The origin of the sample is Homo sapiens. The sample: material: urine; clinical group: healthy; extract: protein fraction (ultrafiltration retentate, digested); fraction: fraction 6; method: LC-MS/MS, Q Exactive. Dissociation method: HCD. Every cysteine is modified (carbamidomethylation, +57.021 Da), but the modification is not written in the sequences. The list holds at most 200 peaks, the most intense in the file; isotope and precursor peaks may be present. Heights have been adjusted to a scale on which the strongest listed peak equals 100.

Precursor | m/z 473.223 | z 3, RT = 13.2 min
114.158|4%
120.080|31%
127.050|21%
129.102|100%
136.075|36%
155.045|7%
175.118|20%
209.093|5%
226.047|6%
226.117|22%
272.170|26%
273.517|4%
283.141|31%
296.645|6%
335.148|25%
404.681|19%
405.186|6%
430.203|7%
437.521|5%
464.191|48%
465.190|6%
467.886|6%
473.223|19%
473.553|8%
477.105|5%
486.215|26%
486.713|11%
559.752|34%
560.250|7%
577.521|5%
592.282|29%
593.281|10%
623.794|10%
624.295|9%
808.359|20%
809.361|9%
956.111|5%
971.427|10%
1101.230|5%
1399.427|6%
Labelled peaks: y1+ +R 175.12; y2+ +C 335.15; y3+ +E 464.19; y4+ +K 592.28; y4++ 296.65; y6+ +SE 808.36; y6++ 404.68; y7+ +Y 971.43; y7++ 486.22; y8++ +F 559.75; y9++ +K 623.79; b2-NH3+ 155.05; b3-NH3+ 283.14; b4-NH3+ 430.20; a3+ 272.17; precursor+++ 473.22; immonium F 120.08; immonium Y 136.08; y6++ 13C 405.19; y3+ 13C 465.19; precursor+++ 13C 473.55; y7++ 13C 486.71; y8++ 13C 560.25; y4+ 13C 593.28; y9++ 13C 624.30; y6+ 13C 809.36
Rank 1: GNKFYSEKECR
ID confidence: very high, 99%
Other candidates: none found
Modified residues: only the fixed ones; Molecular formula: C60H92N18O20S; Theoretical neutral mass: 1416.6456 Da; Measured neutral mass: 1416.647 Da